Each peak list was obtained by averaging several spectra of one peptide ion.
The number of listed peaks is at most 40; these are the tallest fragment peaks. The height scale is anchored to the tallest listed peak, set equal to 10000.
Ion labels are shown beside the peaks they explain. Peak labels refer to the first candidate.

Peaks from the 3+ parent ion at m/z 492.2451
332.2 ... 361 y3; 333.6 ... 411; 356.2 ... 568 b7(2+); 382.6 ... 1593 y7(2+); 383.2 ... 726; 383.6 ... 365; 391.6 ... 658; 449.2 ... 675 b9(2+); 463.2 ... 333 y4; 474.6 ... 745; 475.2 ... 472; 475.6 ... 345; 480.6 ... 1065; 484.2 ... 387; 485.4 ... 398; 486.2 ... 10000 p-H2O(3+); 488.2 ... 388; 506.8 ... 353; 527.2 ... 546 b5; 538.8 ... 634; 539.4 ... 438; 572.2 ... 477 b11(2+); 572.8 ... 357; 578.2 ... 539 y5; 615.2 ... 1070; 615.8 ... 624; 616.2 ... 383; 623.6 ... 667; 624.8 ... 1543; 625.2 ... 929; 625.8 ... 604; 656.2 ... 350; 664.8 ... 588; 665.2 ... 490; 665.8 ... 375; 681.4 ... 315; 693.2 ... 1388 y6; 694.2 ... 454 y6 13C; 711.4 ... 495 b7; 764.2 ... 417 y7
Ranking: {"KILGDPSADDMANK": 0.99}
Modified residues: none
Monoisotopic mass: 1473.7133 Da
Bonds covered: 6 of 13
Order taken from the database: K1-D5, P6-S7, A12-K14

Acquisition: The sample was taken from Danio rerio. The technique used to fragment the peptides was CID. Low-resolution MS/MS; allow 0.5 m/z on fragment masses.